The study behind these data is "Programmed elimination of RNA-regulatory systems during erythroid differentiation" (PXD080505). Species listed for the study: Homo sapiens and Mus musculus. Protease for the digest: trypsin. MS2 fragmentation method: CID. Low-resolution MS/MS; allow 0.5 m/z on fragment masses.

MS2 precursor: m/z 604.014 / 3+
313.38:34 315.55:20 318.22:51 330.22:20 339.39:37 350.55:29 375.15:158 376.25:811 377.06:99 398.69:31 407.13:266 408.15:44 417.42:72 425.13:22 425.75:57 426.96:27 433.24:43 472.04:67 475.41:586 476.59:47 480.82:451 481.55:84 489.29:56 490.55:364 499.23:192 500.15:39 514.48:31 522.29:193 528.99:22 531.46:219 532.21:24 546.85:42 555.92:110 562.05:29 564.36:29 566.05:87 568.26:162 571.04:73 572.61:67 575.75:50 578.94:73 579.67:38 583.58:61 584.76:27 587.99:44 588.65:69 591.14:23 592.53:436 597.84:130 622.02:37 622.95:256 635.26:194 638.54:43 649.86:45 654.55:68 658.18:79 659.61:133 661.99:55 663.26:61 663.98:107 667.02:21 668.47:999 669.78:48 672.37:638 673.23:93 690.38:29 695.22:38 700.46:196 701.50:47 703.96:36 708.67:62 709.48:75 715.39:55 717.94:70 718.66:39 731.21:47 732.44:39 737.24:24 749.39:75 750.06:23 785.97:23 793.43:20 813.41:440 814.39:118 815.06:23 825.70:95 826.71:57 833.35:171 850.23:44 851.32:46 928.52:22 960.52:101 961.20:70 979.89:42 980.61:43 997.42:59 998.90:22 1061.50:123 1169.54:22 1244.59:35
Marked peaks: {"375.15": "y4++", "376.25": "y1", "377.06": "y1 13C", "407.13": "b6++", "475.41": "y2", "476.59": "y2 13C", "480.82": "b7++", "499.23": "y6++", "522.29": "b8-H2O++", "531.46": "b8++", "555.92": "y7++", "635.26": "y3", "659.61": "b10-H2O++", "668.47": "b10++", "672.37": "a5", "700.46": "b5", "701.50": "b5 13C", "749.39": "y4", "813.41": "b6", "814.39": "b6 13C", "833.35": "y5-NH3", "960.52": "b7", "997.42": "y6", "1061.50": "b8"}
Plausible peptides:
#1 (tmt)-GLSNVLFTNC(cam)VK(tmt) - almost certain
Elemental formula: C75[13C]8H138N18[15N]2O22S; Calculated mass: 1809.0224 Da; Bonds covered: 7 of 11; Organism: Mus musculus; Stretches of unproven order: G1-V5